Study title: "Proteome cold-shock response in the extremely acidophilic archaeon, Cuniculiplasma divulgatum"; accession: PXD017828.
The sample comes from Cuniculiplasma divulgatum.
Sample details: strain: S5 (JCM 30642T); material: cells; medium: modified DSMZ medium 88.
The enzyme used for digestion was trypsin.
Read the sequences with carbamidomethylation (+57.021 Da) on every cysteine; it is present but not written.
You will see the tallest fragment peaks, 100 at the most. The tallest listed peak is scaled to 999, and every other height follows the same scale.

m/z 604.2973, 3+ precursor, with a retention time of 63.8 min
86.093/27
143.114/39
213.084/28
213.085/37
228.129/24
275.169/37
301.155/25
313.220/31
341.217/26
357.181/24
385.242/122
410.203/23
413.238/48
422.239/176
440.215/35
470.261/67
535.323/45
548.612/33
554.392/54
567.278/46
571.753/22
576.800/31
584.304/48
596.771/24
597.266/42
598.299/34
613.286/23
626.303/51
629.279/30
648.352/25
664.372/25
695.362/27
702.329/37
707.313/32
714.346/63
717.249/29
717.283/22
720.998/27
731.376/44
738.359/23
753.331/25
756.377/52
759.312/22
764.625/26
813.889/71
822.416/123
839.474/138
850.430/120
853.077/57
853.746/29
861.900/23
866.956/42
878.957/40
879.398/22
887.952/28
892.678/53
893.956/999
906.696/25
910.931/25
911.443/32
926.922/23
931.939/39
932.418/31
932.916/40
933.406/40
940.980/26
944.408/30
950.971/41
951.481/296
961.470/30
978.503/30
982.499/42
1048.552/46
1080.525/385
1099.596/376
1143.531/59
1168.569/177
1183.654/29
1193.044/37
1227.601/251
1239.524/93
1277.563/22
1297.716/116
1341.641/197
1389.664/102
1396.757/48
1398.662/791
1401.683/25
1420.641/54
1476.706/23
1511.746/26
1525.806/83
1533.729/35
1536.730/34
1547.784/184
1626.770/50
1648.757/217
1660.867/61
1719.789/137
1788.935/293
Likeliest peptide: IADIGNFETGEEIFQK, probability 99%
Modifications: none
Calculated monoisotopic mass: 1809.8785 Da
Precursor error: -4.6 ppm
Share of listed intensity explained: 37%
Source protein: DNA repair and recombination protein RadA (radA, A0A1N5SRZ5)
Species: Cuniculiplasma divulgatum
Residues the ladder does not order: I1-A2, G10-E11, Q15-K16
Fragment ions: y2 (275.169) | int ADIG (357.181) | b4 (413.238) | y3 (422.239) | b5 (470.261) | y4 (535.323) | b6-NH3 (567.278) | b6 (584.304) | prec-H2O³⁺ (598.299) | y5 (664.372) | b7-NH3 (714.346) | b7 (731.376) | y13²⁺ (756.377) | y14²⁺ (813.889) | y7 (850.430) | y8 (951.481) | b9 (961.470) | y9 (1080.525) | y10 (1227.601) | y11 (1341.641) | b13 (1389.664) | y12 (1398.662) | y13 (1511.746) | b14 (1536.730) | y14 (1626.770)